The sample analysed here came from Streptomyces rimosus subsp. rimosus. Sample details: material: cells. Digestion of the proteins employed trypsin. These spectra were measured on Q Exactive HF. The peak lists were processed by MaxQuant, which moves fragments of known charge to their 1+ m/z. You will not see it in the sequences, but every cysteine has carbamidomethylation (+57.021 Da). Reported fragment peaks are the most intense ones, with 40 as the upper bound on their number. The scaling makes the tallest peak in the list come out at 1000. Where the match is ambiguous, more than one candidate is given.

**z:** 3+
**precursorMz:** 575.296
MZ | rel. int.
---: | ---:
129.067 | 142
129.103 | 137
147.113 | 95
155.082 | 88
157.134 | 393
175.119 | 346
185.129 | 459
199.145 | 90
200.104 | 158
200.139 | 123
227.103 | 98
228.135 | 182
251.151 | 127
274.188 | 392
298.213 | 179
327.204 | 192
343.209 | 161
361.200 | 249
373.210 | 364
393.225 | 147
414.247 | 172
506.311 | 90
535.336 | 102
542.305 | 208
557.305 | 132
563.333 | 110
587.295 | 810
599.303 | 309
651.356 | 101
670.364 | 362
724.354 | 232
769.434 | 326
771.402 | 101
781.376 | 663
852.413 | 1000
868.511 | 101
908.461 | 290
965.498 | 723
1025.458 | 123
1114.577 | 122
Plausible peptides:
#1 GAAAEAEQQVVQQAPAR | 99%
Formula: C71H118N24O26
Monoisotopic mass: 1722.8649 Da
Share of listed intensity explained: 18%
Bond coverage: 8 of 16
Neutral mass: 1722.866 Da
Assignments: 175.119: y1 | 343.209: y3 | 414.247: y4 | 542.305: y5 | 670.364: y6 | 769.434: y7 | 129.067: b2 | 200.104: b3